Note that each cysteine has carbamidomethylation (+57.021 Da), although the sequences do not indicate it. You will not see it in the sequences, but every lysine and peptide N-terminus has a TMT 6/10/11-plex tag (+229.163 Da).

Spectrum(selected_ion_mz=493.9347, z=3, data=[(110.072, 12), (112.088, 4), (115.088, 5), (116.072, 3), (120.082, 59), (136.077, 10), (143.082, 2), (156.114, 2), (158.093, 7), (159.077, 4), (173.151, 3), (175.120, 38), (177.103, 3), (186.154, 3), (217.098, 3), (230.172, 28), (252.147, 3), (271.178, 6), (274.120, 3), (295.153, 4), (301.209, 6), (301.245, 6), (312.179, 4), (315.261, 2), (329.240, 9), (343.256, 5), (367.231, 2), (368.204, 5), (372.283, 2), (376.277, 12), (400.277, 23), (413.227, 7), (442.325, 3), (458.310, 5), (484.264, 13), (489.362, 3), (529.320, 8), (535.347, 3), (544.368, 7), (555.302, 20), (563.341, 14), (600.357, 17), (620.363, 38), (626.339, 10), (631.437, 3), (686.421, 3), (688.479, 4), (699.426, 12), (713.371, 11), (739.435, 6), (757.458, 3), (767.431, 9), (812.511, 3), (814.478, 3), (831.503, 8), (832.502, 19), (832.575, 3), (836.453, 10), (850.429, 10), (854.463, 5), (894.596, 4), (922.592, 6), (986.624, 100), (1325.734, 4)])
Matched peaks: 120.082 -> immonium F, 175.120 -> y1, 620.363 -> b4, 230.172 -> whole tag, 400.277 -> b2, 555.302 -> y5, 563.341 -> b3, 484.264 -> y4, 110.072 -> immonium H, 713.371 -> y7, 626.339 -> y6, 836.453 -> b6-18, 136.077 -> immonium Y, 767.431 -> b5, 329.240 -> b1, 158.093 -> y1-17, 413.227 -> y3, 739.435 -> a5, 301.245 -> a1, 854.463 -> b6, 115.088 -> internal AA-28, 112.088 -> immonium R-17, 295.153 -> y2-17, 312.179 -> y2, 159.077 -> internal SA, 535.347 -> a3, 372.283 -> a2, 143.082 -> internal AA
Best candidate: VAYGFSAAATHR, 99%
Modifications: only the fixed ones
Elemental formula: C64[13C]4H103N18[15N]O18
Calculated monoisotopic mass: 1478.7833 Da
Mass error: -0.7 ppm
Cleavages seen: 11 of 11
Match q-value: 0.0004
Protein's organism: Cupriavidus necator

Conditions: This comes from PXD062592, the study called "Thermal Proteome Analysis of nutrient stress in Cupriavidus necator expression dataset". The sample material stems from Cupriavidus necator H16. Sample details: strain: H16; material: cells. The proteins were cleaved with trypsin. Which instrument? Q Exactive. Processing: isotope clusters collapsed and converted to charge 1; other peaks left as measured.